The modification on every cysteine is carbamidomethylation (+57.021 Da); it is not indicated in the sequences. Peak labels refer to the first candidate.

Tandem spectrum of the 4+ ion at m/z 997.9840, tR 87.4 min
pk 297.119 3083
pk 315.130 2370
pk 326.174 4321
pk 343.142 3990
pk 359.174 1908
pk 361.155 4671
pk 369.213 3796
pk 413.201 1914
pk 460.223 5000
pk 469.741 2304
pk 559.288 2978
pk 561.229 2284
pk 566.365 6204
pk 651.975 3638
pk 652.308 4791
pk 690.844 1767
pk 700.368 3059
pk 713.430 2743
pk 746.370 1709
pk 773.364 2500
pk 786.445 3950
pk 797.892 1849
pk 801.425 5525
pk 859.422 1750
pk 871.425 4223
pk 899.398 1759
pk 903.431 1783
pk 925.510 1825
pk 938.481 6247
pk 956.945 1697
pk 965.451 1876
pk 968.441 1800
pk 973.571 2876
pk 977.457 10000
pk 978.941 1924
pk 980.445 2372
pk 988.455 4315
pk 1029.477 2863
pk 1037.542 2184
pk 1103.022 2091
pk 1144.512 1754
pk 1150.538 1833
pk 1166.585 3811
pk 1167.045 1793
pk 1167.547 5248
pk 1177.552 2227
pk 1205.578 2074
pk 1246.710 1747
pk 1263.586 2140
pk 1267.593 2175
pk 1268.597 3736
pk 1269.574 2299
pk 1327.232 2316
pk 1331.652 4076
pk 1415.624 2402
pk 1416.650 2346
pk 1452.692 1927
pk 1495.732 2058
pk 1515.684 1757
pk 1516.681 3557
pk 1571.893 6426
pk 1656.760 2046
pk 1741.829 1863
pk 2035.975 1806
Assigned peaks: no assignments
Peptide: no confident match

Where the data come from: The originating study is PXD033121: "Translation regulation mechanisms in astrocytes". Sampled organism(s): Mus musculus. Digestion enzyme: trypsin. Setup: Q Exactive HF, HCD.